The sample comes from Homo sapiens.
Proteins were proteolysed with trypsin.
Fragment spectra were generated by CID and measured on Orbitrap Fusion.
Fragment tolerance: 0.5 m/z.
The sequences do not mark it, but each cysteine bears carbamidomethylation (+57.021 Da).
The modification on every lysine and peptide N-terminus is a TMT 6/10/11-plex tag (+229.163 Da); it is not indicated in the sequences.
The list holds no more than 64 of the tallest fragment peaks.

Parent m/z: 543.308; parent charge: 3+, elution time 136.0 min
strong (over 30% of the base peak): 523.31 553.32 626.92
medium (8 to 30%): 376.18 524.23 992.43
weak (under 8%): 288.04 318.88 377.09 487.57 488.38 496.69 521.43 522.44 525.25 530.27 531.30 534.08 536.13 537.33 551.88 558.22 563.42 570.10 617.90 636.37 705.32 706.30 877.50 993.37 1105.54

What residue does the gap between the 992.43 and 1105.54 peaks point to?
The distance between the peaks is 113.11, which fits the residue mass of leucine or isoleucine (L/I), 113.08.

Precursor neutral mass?
Evaluating 3 × (m/z − 1.00728) gives 1626.902 Da.

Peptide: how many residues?
The peptide is 10 residues long.

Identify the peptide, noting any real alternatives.
LNTFGDDIFK 0.99

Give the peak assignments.
553.32 b8++
523.31 y2+
626.92 b9++
992.43 b7+
524.23 y2+ iso1
376.18 y1+
496.69 b7++
993.37 b7+ iso1
537.33 p-H2O+++
617.90 b9-H2O++
530.27 a3+
558.22 b3+
705.32 b4+
1105.54 b8+
636.37 y3+
377.09 y1+ iso1
877.50 b6+
706.30 b4+ iso1

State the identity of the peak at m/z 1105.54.
The peak at m/z 1105.54 belongs to b8+, i.e. the first 8 residues (LNTFGDDI), charge 1+.

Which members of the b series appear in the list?
b3, b4, b6, b7, b8 and b9.

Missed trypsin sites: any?
Count: 0.